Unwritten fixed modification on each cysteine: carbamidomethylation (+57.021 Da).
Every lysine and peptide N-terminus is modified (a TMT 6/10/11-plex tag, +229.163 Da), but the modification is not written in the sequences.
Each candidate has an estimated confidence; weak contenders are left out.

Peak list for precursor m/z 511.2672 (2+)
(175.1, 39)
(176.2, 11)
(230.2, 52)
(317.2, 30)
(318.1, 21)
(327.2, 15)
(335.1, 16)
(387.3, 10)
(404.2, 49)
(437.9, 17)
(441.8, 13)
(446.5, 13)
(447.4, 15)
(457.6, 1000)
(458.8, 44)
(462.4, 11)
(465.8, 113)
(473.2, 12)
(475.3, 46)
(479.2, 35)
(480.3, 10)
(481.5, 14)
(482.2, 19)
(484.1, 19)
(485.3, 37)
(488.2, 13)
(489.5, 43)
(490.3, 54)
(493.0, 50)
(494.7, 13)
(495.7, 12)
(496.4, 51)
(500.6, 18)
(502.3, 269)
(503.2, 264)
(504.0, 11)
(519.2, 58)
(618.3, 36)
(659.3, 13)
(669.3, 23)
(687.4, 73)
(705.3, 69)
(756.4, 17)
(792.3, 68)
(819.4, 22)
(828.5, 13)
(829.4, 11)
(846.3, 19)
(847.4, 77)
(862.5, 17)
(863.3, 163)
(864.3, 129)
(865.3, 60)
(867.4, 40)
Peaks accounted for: 175.1 is y_1, 404.2 is b_2, 475.3 is a_3, 485.3 is b_3-H2O, 502.3 is p-H2O^2, 519.2 is y_4, 618.3 is y_5, 669.3 is b_5-H2O, 705.3 is y_6, 847.4 is b_6
Sequence: SSVPSCR
Assignment confidence: 99%
PTMs: only the fixed ones
Matched intensity: 21%
Observed mass: 1020.520 Da
Order not fixed by the main ion series: P4-C6

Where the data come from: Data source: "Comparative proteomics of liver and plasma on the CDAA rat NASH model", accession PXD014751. The sample was sourced from Rattus norvegicus. Sample details: strain: Han Wistar (RjHan:WI); time: 12 weeks on diet; diet: CDAA and CSAA animals mixed in one TMT plex. Digestion: trypsin. Measured on Orbitrap Fusion Lumos (CID). The fragment scans are low resolution (about ±0.5 m/z).